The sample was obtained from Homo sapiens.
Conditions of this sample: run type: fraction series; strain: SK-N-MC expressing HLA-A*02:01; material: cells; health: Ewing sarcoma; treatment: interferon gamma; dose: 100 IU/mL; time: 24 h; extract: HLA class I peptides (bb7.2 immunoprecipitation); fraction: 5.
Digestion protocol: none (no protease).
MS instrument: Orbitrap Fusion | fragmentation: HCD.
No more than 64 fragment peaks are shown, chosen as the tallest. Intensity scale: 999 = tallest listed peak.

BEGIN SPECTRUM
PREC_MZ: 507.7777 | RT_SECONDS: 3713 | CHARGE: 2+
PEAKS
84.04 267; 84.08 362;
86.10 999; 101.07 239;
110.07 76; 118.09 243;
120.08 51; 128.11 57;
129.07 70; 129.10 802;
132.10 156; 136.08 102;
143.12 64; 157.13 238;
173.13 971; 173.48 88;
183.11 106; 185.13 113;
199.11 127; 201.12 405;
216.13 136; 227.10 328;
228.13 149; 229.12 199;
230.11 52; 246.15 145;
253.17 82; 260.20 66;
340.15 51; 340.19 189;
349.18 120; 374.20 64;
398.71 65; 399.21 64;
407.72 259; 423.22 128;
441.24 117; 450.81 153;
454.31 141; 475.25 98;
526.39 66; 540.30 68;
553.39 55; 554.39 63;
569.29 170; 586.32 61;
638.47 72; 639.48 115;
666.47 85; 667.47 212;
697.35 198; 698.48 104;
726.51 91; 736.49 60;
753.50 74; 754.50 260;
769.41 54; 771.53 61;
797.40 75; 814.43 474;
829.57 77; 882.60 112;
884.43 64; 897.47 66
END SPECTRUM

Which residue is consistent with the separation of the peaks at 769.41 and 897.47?
The gap comes to 128.06. The residue that fits is glutamine (Q), residue mass 128.06.

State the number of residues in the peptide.
It contains 9 residues.

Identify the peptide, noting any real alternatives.
  TVPELTQQV	0.99

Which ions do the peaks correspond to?
immonium L/I (86.10), a2 (173.13), y7 (814.43), b2 (201.12), immonium E-H2O (84.04), y1 (118.09), immonium Q (101.07), y2-NH3 (229.12), internal-PELTQQ (697.35), internal-PEL (340.19), internal-PELTQ (569.29), y2-H2O (228.13), y2 (246.15), internal-PELT (441.24), b2-H2O (183.11), y4 (475.25), y7-NH3 (797.40), b5 (540.30), b8 (897.47), y3 (374.20), b7 (769.41)
Another precursor seems to contribute: ALIRVISKL [z=2] - y1 (132.10), b2 (185.13), y2 (260.20), b4 (454.31), b5 (553.39), b6 (666.47), b7 (753.50)